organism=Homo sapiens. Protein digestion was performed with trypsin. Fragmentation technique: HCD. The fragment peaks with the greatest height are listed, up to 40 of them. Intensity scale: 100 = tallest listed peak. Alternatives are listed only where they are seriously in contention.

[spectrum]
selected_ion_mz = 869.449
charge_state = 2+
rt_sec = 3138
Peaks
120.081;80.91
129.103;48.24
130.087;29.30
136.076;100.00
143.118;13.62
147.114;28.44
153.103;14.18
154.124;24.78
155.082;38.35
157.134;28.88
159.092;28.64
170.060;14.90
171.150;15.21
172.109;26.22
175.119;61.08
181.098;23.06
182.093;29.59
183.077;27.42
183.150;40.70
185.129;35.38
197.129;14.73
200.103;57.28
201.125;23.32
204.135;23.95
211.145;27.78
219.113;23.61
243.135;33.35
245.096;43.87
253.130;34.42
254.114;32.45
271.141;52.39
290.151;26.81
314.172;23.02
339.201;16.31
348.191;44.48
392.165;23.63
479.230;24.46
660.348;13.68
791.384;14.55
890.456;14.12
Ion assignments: {"y1": 147.11, "y2": 204.14, "y4": 348.19, "y5": 479.23, "b2": 200.10, "b3": 271.14, "y1-H2O": 129.10, "y1-NH3": 130.09, "b2-H2O": 182.09, "b2-NH3": 183.08, "b3-H2O": 253.13, "b3-NH3": 254.11, "a2": 172.11, "int. AFA": 290.15, "int. ALE": 314.17, "imm(F)": 120.08}
Putative peptide: QAALEAFAVLASSMGSGK (0.90)
Modified residues: none
Elemental formula: C75H124N20O25S
Theoretical neutral mass: 1736.8767 Da
Bonds covered: 6 of 17
Protein: TOG array regulator of axonemal microtubules protein 1 (TOGARAM1, Q9Y4F4)
Taxon: Homo sapiens
Precursor neutral mass: 1736.883 Da